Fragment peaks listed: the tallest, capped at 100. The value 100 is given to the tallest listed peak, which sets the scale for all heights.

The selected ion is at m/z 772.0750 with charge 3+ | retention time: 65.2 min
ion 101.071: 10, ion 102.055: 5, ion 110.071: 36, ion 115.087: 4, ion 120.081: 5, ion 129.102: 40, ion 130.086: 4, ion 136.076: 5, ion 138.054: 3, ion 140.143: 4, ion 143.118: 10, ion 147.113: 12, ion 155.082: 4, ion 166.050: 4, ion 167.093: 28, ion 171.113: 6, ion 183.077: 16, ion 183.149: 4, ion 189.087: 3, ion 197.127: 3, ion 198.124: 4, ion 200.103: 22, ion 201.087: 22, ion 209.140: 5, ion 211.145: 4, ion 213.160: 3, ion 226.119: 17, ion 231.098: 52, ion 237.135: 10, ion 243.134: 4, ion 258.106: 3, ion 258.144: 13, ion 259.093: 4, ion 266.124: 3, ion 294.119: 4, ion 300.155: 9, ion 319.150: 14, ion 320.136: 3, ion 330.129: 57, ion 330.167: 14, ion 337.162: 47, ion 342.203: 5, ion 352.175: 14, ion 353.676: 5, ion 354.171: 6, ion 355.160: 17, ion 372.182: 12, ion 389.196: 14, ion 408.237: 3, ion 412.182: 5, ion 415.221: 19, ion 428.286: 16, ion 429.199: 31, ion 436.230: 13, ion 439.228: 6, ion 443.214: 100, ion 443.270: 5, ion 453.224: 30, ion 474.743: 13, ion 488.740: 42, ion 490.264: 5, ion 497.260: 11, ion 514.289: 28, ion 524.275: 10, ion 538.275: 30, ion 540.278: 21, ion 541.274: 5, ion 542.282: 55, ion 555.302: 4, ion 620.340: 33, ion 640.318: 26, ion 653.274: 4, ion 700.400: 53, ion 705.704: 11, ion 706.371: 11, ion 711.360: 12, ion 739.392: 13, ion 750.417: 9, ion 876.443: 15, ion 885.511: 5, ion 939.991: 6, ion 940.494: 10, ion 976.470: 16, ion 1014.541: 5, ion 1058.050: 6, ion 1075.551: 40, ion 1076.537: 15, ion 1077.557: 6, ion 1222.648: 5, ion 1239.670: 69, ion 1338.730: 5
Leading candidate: AQHVFQH(+57.02)AVPQEGKPITNQK
Assignment confidence: 75%
Not ruled out: none of these, 25%
Precursor neutral mass: 2313.203 Da
Interpreted peaks: 101.071 immonium Q; 102.055 immonium E; 110.071 immonium H; 120.081 immonium F; 129.102 y1-18; 130.086 y1-17; 147.113 y1; 183.077 b2-17; 200.103 b2; 258.144 y2-17; 319.150 b3-18; 320.136 b3-17; 337.162 b3; 355.160 internal PQE; 372.182 y3-17; 408.237 a4; 412.182 internal PQEG; 436.230 b4; 453.224 b7(2+); 488.740 b8(2+); 490.264 y4; 538.275 b9(2+); 540.278 internal PQEGK; 620.340 y11(2+); 700.400 y6; 705.704 y18(3+); 711.360 b6; 885.511 y8; 939.991 y16(2+); 940.494 y16(2+)+i; 976.470 b8; 1014.541 y9; 1058.050 y18(2+); 1075.551 b9; 1222.648 y11-17; 1239.670 y11; 1338.730 y12

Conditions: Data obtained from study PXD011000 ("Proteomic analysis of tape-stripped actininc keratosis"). This one is from Homo sapiens. Protease used: trypsin. For these measurements the instrument was Q Exactive and fragmentation was done by HCD.